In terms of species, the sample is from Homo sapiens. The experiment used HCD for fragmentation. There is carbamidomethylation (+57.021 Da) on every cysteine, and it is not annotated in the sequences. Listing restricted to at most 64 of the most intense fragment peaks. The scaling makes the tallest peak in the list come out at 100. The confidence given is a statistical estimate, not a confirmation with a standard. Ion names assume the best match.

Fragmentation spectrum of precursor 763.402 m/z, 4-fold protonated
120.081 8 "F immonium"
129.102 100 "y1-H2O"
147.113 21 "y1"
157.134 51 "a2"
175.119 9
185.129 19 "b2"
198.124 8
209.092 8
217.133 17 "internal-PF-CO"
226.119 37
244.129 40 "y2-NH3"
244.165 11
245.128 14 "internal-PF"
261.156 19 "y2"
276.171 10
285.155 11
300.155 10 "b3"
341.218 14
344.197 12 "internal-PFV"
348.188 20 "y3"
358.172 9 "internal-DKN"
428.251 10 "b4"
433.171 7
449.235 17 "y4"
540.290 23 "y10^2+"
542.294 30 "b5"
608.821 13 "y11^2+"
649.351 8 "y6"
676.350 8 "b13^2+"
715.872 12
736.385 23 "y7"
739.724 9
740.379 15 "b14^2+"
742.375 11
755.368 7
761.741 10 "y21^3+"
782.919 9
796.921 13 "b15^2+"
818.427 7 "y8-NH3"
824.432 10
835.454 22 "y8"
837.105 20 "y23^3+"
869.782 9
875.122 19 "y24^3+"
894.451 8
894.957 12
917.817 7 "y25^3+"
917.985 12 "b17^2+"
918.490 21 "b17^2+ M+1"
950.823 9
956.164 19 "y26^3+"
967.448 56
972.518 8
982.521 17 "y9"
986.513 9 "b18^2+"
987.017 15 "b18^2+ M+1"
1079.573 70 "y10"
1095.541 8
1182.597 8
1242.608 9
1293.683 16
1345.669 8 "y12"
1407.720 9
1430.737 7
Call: ALDKNPETRPSAAQLLEHPFVSSITSNK [99%]
Formula: C133H216N38O44 | From protein: Serine/threonine-protein kinase 10 (STK10, O94804) | Protein's organism: Homo sapiens | Observed mass: 3049.579 Da